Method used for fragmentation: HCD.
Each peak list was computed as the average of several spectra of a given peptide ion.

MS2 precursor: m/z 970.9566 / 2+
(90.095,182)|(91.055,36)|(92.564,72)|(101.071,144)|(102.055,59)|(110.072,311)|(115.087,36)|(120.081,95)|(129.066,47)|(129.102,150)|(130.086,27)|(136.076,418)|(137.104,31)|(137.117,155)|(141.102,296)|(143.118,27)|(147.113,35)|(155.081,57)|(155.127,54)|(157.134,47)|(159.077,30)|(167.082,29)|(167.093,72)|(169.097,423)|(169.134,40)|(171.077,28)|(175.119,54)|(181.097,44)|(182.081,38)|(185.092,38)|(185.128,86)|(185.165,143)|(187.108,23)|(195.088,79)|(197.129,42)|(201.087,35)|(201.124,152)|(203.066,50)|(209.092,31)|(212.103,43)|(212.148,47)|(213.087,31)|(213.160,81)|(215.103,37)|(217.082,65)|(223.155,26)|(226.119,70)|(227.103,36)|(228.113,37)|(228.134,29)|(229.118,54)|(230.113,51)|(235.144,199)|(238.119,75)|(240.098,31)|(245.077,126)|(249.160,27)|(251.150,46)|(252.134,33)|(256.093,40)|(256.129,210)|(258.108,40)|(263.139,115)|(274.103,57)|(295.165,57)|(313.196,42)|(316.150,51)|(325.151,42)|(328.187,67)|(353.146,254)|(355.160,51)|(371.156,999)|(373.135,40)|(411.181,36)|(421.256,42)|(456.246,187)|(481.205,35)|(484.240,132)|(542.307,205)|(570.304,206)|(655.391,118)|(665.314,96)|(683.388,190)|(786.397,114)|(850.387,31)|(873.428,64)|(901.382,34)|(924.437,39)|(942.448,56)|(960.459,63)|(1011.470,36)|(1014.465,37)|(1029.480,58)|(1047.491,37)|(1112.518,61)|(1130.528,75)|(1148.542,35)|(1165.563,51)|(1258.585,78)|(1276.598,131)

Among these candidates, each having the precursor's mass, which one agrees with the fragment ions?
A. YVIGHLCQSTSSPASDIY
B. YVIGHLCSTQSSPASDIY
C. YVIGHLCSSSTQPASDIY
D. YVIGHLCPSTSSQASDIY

C (YVIGHLCSSSTQPASDIY). Matched b and y ion counts: 8 for A, 9 for B, 12 for C and 6 for D.

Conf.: 99%
Fragment annotation: 371.156 = int(PASD), 136.076 = Y immonium, 110.072 = H immonium, 256.129 = int(PAS), 570.304 = b5, 542.307 = a5, 235.144 = a2, 683.388 = b6, 101.071 = Q immonium, 484.240 = int(PASDI), 1276.598 = b12, 655.391 = a6, 263.139 = b2, 786.397 = b7, 665.314 = y6, 1258.585 = b12-18, 238.119 = int(PAS-18), 1130.528 = b11-18, 873.428 = b8, 960.459 = b9, 1029.480 = b10-18, 274.103 = int(ASD), 295.165 = y2, 942.448 = b9-18, 316.150 = int(SDI), 421.256 = int(IGHL), 256.093 = int(ASD-18), 182.081 = y1, 1047.491 = b10, 411.181 = int(GHLC), 1148.542 = b11